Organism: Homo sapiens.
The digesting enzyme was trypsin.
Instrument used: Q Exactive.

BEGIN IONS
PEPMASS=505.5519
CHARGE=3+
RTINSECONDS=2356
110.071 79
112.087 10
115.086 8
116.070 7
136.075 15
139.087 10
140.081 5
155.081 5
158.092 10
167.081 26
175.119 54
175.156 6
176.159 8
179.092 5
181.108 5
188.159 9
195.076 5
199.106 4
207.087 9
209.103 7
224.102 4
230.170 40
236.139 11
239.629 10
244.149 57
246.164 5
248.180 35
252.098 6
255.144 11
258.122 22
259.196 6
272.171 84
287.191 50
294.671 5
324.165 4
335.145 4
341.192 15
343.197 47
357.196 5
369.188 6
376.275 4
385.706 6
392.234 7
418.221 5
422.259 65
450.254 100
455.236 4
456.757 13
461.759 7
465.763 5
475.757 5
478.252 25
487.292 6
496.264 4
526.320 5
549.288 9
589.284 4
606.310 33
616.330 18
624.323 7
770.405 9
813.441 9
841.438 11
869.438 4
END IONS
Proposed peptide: [+229.1629]-GYPS[+79.9663]PGAHS[+79.9663]PR
Confidence: almost certain
Mods: a TMT 6/10/11-plex tag on the N-terminus, phosphorylation on S4 and phosphorylation on S9 | Theoretical neutral mass: 1513.6319 Da | Precursor error: +1.3 ppm | Bond coverage: 4 of 10 | Protein match: Tensin-2 (TNS2, Q63HR2) | Species: Homo sapiens | Measured neutral mass: 1513.634 Da | Order not fixed by the main ion series: P3-S9
Marked peaks: 450.254: b_2, 272.171: y_2, 110.071: immonium H, 422.259: a_2, 175.119: y_1, 287.191: b_1, 230.170: intact tag, 606.310: y_6-98, 478.252: y_4-98, 616.330: b_4-98, 341.192: y_3-98, 136.075: immonium Y, 255.144: y_2-17, 841.438: b_7-98, 158.092: y_1-17, 112.087: immonium R-17, 239.629: y_4-98(2+), 549.288: y_5-98, 770.405: b_6-98, 209.103: internal AH, 259.196: a_1, 155.081: internal PG, 181.108: internal AH-28